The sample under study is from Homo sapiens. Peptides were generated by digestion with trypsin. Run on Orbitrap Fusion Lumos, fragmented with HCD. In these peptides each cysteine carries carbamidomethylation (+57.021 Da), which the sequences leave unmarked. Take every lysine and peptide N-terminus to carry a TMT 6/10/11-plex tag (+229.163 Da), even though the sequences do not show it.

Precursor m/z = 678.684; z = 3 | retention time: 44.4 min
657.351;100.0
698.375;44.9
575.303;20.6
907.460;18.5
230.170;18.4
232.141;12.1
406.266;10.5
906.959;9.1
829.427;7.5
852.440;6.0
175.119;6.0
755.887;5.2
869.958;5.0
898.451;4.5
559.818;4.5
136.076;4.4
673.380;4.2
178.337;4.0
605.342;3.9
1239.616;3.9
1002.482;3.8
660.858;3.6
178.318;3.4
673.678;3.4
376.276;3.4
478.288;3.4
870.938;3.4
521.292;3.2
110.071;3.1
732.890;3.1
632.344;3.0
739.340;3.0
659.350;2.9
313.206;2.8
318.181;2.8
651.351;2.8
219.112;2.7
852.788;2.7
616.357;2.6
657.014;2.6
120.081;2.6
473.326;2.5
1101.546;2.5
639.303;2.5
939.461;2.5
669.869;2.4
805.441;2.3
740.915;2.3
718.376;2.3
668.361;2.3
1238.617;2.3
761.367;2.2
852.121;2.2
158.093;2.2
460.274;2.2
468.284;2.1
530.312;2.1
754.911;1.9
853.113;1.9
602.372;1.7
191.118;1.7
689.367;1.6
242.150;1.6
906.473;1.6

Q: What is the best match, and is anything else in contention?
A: M[Oxidation]FN[Deamidated]GEKINYTEGR (0.99)

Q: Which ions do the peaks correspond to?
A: 175.12 (y1), 232.14 (y2), 739.34 (y6), 605.34 (y8^2+), 669.87 (y9^2+), 698.38 (y10^2+), 755.89 (y11^2+), 829.43 (y12^2+), 639.30 (b3), 158.09 (y1-17), 660.86 (y9-18^2+), 689.37 (y10-18^2+), 460.27 (b2-64), 575.30 (b3-64), 761.37 (b5-64), 657.35 (precursor-64^3+), 120.08 (immonium F), 136.08 (immonium Y), 230.17 (tag ion)

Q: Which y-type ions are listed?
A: y1, y2, y6, y8, y9, y10, y11 and y12.